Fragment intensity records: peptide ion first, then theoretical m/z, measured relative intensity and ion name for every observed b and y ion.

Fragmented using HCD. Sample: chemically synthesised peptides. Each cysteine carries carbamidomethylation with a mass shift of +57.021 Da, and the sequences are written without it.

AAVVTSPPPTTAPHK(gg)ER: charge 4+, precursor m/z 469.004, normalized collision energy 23
143.081 8 b2+
242.150 11 b3+
341.218 5 b4+
390.709 2 y5++
416.555 9 y10+++
448.905 66 y11+++
476.752 2 y7++
477.916 6 y12+++
527.275 9 y8++
529.298 11 b6+
575.802 100 y9++
624.328 71 y10++
626.351 4 b7+
664.354 5 b14++
672.855 39 y11++
716.371 11 y12++
766.894 9 y13++
780.411 6 y5+

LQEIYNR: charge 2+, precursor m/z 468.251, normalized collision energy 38
175.119 32 y1+
242.150 9 b2+
694.352 100 y5+
822.410 21 y6+

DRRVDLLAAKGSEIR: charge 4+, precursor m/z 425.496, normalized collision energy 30
175.119 6 y1+
252.642 4 y4++
264.156 2 b4++
288.203 28 y2+
321.670 45 b5++
345.201 11 y6++
378.212 13 b6++
380.719 4 y7++
399.235 15 b11+++
416.238 11 y8++
417.246 17 y3+
428.236 4 b3+
434.754 30 b7++
470.272 85 b8++
471.260 11 b13+++
472.780 4 y9++
504.278 19 y4+
505.791 85 b9++
529.322 6 y10++
561.299 100 y5+
569.838 19 b10++
689.394 6 y6+
760.431 2 y7+